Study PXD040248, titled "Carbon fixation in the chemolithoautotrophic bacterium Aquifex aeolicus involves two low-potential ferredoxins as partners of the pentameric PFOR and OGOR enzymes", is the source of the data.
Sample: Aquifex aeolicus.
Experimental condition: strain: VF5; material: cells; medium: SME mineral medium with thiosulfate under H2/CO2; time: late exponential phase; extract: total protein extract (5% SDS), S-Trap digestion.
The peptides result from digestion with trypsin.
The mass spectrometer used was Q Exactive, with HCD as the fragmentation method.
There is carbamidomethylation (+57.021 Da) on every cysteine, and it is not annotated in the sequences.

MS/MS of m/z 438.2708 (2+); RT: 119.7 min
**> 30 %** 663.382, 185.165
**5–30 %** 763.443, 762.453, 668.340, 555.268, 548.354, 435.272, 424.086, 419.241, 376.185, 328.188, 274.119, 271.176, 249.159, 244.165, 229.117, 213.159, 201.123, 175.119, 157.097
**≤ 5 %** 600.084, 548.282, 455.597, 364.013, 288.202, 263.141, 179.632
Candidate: LVDLFLR
Est. probability: 99%
Modifications: none | Chemical formula: C42H70N10O10 | Intensity explained: 74% | Cleavages seen: 6 of 6 | Protein match: Probable S-adenosylmethionine synthase (mat, O67275) | Position in protein: 141-147 | Measured neutral mass: 874.527 Da | Residues the ladder does not order: none
Fragment ions:
| m/z | ion |
|---|---|
| 175.119 | y1 |
| 185.165 | a2 |
| 201.123 | DL-CO internal |
| 213.159 | b2 |
| 229.117 | DL internal |
| 271.176 | y2-NH3 |
| 288.202 | y2 |
| 328.188 | b3 |
| 376.185 | DLF internal |
| 435.272 | y3 |
| 548.354 | y4 |
| 663.382 | y5 |
| 762.453 | y6 |